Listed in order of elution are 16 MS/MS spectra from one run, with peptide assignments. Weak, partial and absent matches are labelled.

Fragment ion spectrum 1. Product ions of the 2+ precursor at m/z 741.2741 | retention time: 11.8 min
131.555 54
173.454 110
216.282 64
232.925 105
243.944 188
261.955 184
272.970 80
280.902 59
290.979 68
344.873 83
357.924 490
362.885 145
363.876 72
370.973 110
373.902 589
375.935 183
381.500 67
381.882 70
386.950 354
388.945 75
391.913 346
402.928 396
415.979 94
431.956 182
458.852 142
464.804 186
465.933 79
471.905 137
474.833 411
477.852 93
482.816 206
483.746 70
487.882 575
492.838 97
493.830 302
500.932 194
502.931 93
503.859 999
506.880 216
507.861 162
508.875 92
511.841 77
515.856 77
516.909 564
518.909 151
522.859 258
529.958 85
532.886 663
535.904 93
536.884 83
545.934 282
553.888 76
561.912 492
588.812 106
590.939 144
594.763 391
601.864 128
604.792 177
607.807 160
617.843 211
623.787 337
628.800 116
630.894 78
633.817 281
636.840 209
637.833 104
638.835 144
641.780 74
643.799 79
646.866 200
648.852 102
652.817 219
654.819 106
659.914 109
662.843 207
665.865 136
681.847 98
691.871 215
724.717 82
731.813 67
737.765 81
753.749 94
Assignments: none made
Leading candidate: no reliable match
Neutral mass: 1480.534 Da

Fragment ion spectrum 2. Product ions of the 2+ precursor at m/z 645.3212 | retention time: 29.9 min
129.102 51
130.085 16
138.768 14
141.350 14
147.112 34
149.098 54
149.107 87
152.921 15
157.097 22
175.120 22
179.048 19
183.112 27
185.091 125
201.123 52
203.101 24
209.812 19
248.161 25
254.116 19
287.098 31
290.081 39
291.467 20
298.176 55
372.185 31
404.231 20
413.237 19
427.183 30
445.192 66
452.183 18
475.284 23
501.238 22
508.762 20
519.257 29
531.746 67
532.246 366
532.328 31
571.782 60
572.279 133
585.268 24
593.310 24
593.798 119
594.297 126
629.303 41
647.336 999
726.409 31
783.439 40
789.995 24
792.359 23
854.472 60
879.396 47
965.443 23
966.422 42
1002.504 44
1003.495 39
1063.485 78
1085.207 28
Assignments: none made
Leading candidate: none found
Neutral mass: 1288.628 Da

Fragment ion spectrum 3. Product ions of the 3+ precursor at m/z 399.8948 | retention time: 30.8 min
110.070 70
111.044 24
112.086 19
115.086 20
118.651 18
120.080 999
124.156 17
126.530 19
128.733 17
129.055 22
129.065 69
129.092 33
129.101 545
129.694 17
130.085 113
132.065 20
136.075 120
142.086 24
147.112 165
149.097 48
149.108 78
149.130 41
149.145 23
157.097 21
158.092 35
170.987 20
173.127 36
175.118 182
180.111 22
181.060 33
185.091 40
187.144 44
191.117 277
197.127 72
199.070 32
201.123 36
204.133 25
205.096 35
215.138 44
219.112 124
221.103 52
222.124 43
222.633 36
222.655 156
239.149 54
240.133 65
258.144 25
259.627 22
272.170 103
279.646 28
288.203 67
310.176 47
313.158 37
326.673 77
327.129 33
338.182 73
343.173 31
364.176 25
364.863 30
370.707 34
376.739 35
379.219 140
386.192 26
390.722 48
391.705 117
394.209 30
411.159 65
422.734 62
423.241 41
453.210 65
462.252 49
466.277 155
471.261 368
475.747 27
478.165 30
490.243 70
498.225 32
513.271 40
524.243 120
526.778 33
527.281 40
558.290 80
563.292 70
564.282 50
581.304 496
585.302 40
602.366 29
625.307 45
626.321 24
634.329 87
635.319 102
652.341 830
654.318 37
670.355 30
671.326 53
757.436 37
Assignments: 175.118 y1; 222.655 y3^2; 757.436 y6; 379.219 y6^2; 422.734 y7^2; 471.261 y8^2; 158.092 y1-NH3; 370.707 y6-NH3^2; 462.252 y8-H2O^2; 526.778 y9-NH3^2; 239.149 b2-H2O; 240.133 b2-NH3; 120.080 b2-H2O^2; 112.086 Imm-R-NH3; 527.281 y9-NH3^2 iso1
Leading candidate: KQPSPTDIRR [moderate]
Neutral mass: 1196.663 Da

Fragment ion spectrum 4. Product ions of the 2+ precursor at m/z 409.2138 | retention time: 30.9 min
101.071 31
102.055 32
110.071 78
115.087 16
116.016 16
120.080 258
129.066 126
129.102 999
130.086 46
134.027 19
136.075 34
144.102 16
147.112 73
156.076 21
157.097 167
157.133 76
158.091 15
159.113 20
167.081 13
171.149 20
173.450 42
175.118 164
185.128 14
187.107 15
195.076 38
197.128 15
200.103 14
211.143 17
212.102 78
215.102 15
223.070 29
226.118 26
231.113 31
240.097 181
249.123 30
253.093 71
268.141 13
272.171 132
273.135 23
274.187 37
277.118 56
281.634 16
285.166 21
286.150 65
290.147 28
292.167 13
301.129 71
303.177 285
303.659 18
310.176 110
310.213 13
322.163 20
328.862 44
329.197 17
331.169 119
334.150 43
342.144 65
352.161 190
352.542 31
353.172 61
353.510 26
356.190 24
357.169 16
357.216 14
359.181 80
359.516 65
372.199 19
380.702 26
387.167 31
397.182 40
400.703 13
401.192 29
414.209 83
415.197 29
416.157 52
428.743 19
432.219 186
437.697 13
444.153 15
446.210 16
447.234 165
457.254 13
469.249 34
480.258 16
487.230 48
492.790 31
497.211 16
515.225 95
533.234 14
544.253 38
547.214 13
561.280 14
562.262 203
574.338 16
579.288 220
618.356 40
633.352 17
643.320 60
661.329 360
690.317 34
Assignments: 147.112 y1; 310.176 y2; 447.234 y3; 562.262 y4; 281.634 y4^2; 661.329 y5; 331.169 y5^2; 380.702 y6^2; 157.097 b2; 130.086 y1-NH3; 292.167 y2-H2O; 544.253 y4-H2O; 643.320 y5-H2O; 322.163 y5-H2O^2; 129.102 a2; 400.703 p-NH3^2; 352.161 VDH internal; 416.157 DHY internal; 515.225 VDHY internal; 110.071 Imm-H; 136.075 Imm-Y
Leading candidate: GVVDHYK [high]
Formula: C37H56N10O11; Neutral mass: 816.413 Da; Order taken from the database: none

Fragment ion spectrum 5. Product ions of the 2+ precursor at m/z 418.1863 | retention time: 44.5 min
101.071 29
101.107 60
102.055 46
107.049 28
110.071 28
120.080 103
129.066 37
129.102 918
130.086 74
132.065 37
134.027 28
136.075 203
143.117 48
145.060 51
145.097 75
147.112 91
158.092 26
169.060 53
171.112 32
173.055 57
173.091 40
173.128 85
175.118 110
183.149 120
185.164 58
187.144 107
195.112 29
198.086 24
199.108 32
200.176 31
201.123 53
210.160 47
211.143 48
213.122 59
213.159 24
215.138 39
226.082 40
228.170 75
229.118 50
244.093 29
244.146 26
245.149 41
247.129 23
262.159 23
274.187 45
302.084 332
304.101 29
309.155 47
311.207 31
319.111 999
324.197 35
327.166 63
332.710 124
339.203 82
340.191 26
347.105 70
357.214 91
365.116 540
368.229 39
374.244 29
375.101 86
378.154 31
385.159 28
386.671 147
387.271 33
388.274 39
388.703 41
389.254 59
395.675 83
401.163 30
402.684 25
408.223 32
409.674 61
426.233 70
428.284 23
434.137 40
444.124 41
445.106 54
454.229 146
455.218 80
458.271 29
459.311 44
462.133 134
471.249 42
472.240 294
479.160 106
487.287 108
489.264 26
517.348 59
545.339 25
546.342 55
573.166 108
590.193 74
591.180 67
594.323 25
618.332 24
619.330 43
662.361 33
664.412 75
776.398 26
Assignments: none made
Leading candidate: no peptide assigned
Neutral mass: 834.358 Da

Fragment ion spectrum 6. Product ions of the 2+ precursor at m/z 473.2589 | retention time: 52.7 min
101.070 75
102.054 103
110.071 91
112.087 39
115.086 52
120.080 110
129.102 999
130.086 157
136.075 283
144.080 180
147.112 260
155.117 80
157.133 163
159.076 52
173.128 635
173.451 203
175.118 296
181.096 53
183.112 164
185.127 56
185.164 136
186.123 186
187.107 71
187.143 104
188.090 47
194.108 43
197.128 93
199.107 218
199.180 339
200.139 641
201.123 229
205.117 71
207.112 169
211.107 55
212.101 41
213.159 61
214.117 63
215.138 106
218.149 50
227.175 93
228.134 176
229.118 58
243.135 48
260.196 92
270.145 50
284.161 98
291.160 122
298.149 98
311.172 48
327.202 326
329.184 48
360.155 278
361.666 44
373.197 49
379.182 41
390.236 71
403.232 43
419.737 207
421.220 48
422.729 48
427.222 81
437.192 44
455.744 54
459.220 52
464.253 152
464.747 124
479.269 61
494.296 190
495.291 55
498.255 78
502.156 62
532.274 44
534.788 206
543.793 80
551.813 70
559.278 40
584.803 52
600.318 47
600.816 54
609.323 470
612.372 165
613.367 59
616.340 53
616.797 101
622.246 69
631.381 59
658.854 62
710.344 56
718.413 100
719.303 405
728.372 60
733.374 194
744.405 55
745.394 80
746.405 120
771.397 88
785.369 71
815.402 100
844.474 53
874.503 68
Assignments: none made
Leading candidate: unidentified
Neutral mass: 944.503 Da

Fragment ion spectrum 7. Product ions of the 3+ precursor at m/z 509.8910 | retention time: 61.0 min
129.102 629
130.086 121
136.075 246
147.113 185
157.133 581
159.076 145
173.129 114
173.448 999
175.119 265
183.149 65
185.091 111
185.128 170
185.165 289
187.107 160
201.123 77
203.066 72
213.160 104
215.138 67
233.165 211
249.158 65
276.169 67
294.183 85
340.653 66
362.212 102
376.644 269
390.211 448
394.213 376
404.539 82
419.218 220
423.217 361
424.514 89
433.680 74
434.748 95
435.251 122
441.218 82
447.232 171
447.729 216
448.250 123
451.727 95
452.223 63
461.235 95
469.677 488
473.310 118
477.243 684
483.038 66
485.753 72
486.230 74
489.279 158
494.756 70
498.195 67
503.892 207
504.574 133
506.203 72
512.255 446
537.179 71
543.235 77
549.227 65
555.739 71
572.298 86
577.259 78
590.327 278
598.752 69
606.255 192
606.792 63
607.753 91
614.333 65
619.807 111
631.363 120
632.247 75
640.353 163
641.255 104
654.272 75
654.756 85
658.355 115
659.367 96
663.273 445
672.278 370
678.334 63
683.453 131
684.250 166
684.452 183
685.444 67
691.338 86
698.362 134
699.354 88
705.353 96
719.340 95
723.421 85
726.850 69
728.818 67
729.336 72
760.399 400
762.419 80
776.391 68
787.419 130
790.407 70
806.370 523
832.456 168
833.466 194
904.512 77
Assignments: none made
Leading candidate: no reliable match
Neutral mass: 1526.651 Da

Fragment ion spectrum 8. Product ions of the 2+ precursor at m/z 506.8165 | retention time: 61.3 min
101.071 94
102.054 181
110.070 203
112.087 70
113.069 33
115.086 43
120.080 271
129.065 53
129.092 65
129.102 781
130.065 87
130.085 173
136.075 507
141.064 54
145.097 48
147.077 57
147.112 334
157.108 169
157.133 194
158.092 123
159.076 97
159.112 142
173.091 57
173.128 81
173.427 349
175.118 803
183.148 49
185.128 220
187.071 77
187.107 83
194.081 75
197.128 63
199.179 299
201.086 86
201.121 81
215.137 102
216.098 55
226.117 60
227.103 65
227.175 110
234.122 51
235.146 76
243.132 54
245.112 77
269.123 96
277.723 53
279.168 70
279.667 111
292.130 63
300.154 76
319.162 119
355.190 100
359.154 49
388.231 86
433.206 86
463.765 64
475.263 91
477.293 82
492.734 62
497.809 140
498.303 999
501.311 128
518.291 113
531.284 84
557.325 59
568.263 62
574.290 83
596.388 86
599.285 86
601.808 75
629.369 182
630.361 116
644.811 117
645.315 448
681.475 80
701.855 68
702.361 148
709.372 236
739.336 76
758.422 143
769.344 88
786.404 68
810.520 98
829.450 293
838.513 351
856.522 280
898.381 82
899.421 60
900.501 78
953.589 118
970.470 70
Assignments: 175.118 y1; 531.284 y5; 630.361 y6; 856.522 y8; 596.388 b6; 838.513 b8; 157.108 y1-H2O; 158.092 y1-NH3; 810.520 a8; 497.809 p-H2O^2; 498.303 p-NH3^2; 300.154 GLE internal; 102.054 Imm-E; 112.087 Imm-R-NH3
Leading candidate: RLIVGGLER [moderate]
Neutral mass: 1011.618 Da
Likely interfering peptide: LAAEQLAAAR (2+, m/z 507.29): 185.128 b2; 388.231 y4; 501.311 y5; 629.369 y6; 829.450 y8

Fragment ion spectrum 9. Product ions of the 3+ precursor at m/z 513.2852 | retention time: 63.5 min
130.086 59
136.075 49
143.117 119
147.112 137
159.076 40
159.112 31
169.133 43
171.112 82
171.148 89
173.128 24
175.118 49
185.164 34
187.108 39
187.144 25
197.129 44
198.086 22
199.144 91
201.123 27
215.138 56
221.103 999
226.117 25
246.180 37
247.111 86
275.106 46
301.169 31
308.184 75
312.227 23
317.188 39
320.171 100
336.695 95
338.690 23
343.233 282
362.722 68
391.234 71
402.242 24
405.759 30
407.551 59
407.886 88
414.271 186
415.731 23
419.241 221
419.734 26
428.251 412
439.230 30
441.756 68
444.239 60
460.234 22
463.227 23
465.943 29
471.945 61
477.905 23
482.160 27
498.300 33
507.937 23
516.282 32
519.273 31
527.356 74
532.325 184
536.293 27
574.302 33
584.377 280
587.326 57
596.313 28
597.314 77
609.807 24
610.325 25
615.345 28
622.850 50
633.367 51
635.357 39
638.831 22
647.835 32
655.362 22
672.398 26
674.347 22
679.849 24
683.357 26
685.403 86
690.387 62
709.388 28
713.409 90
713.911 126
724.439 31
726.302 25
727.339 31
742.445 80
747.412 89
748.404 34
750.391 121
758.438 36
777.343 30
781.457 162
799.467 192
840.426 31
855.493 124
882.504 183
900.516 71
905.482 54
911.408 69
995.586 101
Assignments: none made
Leading candidate: unknown
Neutral mass: 1536.834 Da

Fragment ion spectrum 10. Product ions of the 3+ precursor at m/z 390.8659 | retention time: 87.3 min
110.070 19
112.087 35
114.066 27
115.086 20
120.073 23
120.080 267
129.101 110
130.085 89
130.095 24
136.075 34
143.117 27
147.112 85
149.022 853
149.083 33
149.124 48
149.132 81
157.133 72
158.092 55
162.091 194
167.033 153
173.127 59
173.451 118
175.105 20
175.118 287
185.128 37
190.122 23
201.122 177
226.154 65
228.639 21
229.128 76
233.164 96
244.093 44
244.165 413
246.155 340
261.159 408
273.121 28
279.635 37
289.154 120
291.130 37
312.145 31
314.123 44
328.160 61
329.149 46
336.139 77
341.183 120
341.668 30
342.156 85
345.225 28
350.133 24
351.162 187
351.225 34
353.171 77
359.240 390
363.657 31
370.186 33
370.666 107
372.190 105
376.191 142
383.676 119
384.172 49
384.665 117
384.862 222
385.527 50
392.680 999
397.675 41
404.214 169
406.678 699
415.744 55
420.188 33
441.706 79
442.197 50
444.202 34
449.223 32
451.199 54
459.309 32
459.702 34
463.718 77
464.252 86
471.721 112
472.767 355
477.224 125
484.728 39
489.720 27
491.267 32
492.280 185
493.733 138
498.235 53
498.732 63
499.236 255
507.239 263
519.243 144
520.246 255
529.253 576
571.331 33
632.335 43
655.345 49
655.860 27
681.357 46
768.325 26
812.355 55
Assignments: none made
Leading candidate: unidentified
Neutral mass: 1169.576 Da

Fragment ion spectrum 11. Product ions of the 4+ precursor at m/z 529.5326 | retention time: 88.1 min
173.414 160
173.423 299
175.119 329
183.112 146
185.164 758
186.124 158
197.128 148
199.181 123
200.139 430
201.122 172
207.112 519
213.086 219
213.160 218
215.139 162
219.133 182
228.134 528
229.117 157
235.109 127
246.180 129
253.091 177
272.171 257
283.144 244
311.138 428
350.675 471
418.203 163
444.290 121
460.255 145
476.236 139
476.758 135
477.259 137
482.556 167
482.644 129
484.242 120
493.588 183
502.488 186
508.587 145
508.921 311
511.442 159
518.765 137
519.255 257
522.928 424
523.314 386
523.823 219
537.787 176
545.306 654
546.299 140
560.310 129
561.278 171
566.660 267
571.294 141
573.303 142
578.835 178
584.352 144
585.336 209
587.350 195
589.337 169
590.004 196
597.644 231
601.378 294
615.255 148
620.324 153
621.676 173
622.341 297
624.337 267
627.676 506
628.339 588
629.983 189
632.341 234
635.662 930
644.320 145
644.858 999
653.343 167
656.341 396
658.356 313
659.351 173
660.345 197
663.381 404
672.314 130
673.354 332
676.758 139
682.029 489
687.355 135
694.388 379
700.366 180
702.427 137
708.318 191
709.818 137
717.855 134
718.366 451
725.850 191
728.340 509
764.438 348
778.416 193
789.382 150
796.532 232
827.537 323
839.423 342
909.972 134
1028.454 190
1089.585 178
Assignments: 246.180 y2; 702.427 y6; 444.290 y8^2; 523.314 y10^2; 587.350 y11^2; 644.858 y12^2; 694.388 y13^2; 589.337 y16^3; 627.676 y17^3; 682.029 y18^3; 235.109 b2; 615.255 b5; 728.340 b6; 578.835 y11-NH3^2; 207.112 a2
Leading candidate: AYDHQLVDQSAGKIIETVK [high]
Formula: C93H151N25O31; Neutral mass: 2114.101 Da; Order taken from the database: H4-Q5, S10-A11, G12-K13, I14-T17, V18-K19

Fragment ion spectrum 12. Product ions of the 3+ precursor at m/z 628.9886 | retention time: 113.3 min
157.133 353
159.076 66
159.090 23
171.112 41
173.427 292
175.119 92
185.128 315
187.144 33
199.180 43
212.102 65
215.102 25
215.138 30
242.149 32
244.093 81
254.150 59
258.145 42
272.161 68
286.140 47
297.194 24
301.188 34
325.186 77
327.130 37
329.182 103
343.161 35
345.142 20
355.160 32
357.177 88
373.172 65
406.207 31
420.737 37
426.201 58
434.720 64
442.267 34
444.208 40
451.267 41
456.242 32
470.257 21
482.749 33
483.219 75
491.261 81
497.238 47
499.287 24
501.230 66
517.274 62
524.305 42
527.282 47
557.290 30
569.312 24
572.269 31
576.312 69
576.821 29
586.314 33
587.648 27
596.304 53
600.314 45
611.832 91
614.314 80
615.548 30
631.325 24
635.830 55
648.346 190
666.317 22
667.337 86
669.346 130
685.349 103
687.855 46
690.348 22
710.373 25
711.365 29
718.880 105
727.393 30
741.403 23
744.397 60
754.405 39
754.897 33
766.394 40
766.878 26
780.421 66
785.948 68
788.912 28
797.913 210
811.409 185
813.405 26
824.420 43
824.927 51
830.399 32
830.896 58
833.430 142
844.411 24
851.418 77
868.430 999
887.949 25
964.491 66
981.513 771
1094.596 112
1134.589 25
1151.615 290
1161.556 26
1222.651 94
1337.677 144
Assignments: none made
Leading candidate: no confident match
Neutral mass: 1883.944 Da

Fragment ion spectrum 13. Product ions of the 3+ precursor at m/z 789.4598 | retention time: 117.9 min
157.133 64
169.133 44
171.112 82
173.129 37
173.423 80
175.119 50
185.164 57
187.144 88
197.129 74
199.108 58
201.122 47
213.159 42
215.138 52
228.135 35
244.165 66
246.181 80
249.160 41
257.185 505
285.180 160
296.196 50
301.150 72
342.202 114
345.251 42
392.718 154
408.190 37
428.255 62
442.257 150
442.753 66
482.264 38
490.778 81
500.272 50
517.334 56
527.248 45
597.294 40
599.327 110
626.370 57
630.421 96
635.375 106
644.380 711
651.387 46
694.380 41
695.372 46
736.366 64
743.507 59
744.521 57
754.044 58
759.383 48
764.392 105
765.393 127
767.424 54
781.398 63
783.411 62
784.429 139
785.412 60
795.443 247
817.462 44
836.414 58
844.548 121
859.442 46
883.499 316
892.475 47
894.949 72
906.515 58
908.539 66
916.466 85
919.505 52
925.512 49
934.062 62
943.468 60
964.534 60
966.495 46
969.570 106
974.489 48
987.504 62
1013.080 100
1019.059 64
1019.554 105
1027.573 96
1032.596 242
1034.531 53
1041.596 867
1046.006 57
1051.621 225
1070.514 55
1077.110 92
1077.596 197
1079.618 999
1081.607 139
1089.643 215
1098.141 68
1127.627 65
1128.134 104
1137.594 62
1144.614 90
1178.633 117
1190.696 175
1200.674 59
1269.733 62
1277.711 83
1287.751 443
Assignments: none made
Leading candidate: no confident match
Neutral mass: 2365.358 Da

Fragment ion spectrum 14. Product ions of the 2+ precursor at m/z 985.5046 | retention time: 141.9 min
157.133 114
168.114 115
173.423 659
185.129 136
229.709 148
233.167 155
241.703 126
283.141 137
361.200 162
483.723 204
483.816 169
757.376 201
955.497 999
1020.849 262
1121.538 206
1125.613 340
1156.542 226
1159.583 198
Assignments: 361.200 y2; 955.497 y8; 1125.613 y10
Leading candidate: DFSPGEIVAVPAITPDWR [low]
Neutral mass: 1968.995 Da

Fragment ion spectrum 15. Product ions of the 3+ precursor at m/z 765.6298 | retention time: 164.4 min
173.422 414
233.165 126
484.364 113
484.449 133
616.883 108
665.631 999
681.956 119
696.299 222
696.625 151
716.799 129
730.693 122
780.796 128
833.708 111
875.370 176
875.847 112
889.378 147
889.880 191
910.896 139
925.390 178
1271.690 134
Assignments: none made
Leading candidate: unknown
Neutral mass: 2293.868 Da

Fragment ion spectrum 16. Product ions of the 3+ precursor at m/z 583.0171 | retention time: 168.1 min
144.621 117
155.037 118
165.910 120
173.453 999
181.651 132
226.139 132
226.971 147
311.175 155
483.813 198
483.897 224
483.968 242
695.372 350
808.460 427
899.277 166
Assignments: 695.372 y6; 808.460 y7
Leading candidate: LLALGLATSVISTVFNK [low]
Neutral mass: 1746.029 Da

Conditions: Recorded for this sample: material: cell lysate; treatment: vehicle (DMSO); time: 4 h. The digestion used trypsin. Data were collected on Orbitrap Fusion.